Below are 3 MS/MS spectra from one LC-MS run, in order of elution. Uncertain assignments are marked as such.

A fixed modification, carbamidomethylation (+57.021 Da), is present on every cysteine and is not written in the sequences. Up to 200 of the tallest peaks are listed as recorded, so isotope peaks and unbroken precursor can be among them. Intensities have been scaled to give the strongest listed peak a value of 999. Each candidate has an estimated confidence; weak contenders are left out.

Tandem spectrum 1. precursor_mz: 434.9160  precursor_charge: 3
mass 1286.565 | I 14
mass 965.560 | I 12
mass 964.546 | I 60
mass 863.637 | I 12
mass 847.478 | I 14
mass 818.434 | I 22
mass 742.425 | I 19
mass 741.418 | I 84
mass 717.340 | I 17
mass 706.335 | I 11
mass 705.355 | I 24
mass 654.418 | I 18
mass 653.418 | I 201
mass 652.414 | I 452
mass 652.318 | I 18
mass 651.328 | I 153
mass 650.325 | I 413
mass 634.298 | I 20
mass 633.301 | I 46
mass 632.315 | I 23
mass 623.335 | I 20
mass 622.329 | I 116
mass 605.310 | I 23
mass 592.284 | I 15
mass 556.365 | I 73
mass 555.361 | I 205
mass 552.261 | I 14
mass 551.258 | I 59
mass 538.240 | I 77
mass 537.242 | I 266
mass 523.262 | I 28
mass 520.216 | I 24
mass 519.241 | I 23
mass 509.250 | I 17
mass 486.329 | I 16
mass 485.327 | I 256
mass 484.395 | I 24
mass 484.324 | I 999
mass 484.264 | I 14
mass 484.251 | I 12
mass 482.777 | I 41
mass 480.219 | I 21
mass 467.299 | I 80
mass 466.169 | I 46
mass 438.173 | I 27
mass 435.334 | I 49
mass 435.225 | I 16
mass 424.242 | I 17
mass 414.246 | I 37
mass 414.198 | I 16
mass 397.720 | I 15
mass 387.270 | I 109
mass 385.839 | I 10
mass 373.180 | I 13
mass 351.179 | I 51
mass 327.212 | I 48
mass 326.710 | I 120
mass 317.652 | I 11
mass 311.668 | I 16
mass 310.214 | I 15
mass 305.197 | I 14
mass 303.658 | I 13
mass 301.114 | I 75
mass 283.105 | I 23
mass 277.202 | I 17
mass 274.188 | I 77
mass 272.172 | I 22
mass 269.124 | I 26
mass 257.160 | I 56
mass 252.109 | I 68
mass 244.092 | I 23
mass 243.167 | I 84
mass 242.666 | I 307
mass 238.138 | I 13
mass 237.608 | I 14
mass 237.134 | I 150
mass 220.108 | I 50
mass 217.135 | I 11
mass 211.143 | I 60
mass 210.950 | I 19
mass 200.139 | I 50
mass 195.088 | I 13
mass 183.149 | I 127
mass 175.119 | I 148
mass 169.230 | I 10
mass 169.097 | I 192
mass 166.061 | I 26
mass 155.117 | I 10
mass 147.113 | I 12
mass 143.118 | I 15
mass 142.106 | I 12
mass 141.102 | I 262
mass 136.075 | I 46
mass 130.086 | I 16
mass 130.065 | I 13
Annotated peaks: -
Putative peptide: no confident match

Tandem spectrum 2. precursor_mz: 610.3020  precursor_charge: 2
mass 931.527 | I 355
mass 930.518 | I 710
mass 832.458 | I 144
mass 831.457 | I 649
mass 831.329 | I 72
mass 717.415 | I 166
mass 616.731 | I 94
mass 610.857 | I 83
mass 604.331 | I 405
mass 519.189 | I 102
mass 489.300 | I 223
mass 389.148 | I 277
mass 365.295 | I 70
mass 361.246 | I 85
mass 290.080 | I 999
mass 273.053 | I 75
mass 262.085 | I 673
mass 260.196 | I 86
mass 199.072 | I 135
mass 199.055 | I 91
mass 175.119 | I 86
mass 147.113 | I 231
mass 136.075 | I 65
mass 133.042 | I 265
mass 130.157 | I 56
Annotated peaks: 147.113 y1+ +K; 260.196 y2+ +L; 361.246 y3+ +T; 489.300 y5+ +GA; 604.331 y6+ +N(+0.98); 717.415 y7+ +I; 831.457 y8+ +N; 930.518 y9+ +V; 290.080 b2+ +CE; 389.148 b3+ +V; 133.042 a1+; 262.085 a2+; 832.458 y8+ iso1; 931.527 y9+ iso1
Putative peptide: CEVNIN(+0.98)GATLK
Certainty: 0.99

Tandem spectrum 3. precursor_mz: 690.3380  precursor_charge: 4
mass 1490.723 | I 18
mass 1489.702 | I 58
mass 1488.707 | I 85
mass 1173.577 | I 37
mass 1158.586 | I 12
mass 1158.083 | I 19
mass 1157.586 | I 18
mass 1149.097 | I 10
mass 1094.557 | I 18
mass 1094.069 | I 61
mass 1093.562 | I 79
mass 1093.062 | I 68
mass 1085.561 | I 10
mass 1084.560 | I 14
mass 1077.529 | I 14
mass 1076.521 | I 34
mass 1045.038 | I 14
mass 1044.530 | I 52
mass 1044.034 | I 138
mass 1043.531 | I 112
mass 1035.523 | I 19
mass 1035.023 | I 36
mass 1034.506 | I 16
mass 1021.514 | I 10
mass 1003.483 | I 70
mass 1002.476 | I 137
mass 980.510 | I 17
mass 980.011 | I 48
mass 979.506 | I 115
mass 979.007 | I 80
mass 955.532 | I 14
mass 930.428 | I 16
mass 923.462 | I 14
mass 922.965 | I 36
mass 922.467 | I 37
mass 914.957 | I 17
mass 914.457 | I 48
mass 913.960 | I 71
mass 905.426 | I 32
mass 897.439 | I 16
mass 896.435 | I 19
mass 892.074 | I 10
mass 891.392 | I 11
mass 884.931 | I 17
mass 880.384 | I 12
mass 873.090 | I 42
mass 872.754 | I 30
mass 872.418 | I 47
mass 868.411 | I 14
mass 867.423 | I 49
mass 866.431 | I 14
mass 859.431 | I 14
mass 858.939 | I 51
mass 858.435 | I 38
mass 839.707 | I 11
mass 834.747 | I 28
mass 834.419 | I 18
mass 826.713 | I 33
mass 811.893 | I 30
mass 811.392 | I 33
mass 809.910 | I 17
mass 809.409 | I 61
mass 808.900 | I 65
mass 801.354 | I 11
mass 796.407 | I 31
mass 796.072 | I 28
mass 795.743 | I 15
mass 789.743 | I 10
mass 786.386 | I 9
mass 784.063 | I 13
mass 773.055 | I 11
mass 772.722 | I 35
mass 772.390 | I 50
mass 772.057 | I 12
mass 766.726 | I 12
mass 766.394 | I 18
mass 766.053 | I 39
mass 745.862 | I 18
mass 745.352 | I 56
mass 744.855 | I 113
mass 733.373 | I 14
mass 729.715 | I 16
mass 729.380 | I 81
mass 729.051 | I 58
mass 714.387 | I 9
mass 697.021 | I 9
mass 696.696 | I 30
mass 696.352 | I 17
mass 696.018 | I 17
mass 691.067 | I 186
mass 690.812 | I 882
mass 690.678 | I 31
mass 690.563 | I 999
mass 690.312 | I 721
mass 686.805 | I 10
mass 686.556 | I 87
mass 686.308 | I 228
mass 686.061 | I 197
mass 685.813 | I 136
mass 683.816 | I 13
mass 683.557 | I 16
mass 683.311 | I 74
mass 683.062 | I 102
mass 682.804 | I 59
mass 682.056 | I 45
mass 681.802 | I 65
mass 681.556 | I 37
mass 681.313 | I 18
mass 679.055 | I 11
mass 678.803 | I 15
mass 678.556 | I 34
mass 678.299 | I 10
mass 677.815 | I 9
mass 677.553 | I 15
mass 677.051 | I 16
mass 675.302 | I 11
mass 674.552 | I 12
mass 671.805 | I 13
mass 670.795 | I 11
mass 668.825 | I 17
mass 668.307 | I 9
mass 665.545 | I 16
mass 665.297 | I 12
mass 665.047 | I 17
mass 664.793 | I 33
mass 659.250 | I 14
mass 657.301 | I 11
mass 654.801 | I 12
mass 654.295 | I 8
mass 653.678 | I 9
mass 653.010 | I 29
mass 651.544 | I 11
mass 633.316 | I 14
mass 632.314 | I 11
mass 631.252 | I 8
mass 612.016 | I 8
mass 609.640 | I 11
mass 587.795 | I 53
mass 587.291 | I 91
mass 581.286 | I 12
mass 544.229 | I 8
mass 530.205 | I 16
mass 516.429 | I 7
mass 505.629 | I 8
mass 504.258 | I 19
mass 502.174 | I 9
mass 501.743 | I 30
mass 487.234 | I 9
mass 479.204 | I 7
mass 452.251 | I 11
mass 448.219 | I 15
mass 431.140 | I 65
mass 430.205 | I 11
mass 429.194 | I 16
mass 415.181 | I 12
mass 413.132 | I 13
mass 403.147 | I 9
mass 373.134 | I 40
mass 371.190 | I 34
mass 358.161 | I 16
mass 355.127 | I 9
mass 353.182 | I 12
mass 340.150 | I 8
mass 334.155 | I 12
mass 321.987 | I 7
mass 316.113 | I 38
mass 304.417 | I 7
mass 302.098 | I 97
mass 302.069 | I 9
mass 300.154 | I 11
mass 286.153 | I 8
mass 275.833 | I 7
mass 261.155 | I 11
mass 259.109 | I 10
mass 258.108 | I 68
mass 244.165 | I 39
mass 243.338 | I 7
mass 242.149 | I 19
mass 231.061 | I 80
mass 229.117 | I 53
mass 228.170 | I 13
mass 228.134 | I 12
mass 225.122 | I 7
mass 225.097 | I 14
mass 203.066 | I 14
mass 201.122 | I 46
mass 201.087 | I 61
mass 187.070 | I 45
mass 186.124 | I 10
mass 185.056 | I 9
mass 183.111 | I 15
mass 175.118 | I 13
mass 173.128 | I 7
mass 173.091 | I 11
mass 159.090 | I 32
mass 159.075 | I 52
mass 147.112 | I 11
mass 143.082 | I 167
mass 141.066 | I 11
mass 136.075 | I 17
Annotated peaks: 147.112 y1+ +K; 261.155 y2+ +N; 504.258 y4+ +GW; 632.314 y5+ +Q; 905.426 y7+ +SW; 1002.476 y8+ +P; 501.743 y8++; 1488.707 y12+; 744.855 y12++; 808.900 y13++ +K; 858.435 y14++ +V; 922.467 y15++ +Q; 979.007 y16++ +I; 653.010 y16+++; 1043.531 y17++ +E; 696.018 y17+++; 1093.062 y18++ +V; 729.051 y18+++; 1157.586 y19++ +E; 772.057 y19+++; 795.743 y20+++ +A; 872.418 y22+++ +DD; 143.082 b2+ +AA; 258.108 b3+ +D; 373.134 b4+ +D; 430.205 y3-NH3+; 487.234 y4-NH3+; 913.960 y15-NH3++; 1035.023 y17-NH3++; 1084.560 y18-NH3++; 355.127 b4-H2O+; 300.154 internal AEV; 302.098 internal ADD; 316.113 internal DAE; 340.150 internal EVE-H2O; 353.182 internal EIQ-H2O; 358.161 internal EVE; 371.190 internal EIQ; 415.181 internal DAEV; 429.194 internal AEVE; 431.140 internal DDAE; 159.090 W immonium; 259.109 b3+ iso1; 633.316 y5+ iso1; 696.352 y17+++ iso1; 729.380 y18+++ iso1; 729.715 y18+++ iso2; 745.352 y12++ iso1; 772.390 y19+++ iso1; 772.722 y19+++ iso2; 773.055 y19+++ iso3; 796.072 y20+++ iso1; 796.407 y20+++ iso2; 809.409 y13++ iso1; 809.910 y13++ iso2; 858.939 y14++ iso1; 872.754 y22+++ iso1; 873.090 y22+++ iso2; 914.457 y15-NH3++ iso1; 914.957 y15-NH3++ iso2; 922.965 y15++ iso1; 923.462 y15++ iso2; 979.506 y16++ iso1; 980.011 y16++ iso2; 980.510 y16++ iso3; 1003.483 y8+ iso1; 1035.523 y17-NH3++ iso1; 1044.034 y17++ iso1; 1044.530 y17++ iso2; 1045.038 y17++ iso3; 1093.562 y18++ iso1; 1094.069 y18++ iso2; 1158.083 y19++ iso1; 1158.586 y19++ iso2; 1489.702 y12+ iso1
Putative peptide: AADDAEVEIQVKPTCKPSWQGWNK isolated at M+1
Certainty: 0.99

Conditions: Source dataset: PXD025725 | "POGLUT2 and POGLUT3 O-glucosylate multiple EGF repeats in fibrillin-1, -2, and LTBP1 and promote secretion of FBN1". Derived from Homo sapiens. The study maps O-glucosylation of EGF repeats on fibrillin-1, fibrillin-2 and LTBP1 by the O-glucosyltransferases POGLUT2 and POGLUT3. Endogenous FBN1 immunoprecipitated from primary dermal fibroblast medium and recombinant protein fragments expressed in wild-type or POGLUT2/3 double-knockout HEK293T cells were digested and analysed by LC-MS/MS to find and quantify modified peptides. The sample: strain: HEK293T; material: recombinant protein purified from conditioned medium; genotype: POGLUT2 and POGLUT3 double knockout; protein: FBN2 N-terminal fragment. Proteolysis: trypsin. MS instrument: Q Exactive | fragmentation: HCD.